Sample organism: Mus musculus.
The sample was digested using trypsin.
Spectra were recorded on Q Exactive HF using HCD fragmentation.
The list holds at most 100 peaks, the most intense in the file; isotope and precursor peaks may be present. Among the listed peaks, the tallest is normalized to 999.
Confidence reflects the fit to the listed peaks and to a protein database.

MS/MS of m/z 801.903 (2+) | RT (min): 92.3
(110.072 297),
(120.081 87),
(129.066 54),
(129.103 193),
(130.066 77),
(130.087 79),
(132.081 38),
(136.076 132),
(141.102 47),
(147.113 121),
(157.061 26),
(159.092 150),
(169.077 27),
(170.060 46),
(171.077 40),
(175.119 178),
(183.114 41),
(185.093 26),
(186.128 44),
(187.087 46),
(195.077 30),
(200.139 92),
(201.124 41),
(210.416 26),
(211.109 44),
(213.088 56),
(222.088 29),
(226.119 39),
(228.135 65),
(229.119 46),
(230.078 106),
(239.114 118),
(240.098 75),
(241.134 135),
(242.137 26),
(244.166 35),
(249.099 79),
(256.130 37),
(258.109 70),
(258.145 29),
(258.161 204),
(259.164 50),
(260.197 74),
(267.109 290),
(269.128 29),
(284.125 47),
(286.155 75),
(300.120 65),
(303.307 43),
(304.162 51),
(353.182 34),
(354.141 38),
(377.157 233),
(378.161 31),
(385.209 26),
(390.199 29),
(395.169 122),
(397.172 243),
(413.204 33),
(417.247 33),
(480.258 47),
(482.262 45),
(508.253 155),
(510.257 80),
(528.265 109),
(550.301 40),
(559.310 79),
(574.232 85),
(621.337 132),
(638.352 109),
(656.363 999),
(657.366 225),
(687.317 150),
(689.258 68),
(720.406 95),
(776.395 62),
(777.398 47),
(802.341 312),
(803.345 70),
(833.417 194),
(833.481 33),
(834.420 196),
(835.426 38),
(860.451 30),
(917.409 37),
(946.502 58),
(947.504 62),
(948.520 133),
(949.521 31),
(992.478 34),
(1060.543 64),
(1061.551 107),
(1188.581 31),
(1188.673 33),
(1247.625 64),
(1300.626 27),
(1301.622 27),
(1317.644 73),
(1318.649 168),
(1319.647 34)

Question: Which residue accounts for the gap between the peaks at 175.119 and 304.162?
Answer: The two peaks differ by 129.043; this matches glutamate (E), residue mass 129.043.

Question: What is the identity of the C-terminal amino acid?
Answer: Arginine (R)

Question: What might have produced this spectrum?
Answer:
- WVEQNLGPEFVER [99%]

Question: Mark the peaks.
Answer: y1 (175.12) | y2 (304.16) | y4 (550.30) | y6 (776.40) | y7 (833.42) | y8 (946.50) | y9 (1060.54) | y11 (1317.64) | b2 (286.16) | y11-NH3 (1300.63) | a2 (258.16) | imm(F) (120.08) | imm(W) (159.09) | a2 13C (259.16) | y6 13C (777.40) | y7 13C (834.42) | y7 13C2 (835.43) | y8 13C (947.50) | y11-NH3 13C (1301.62)

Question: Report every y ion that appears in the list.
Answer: y1, y2, y4, y6, y7, y8, y9 and y11.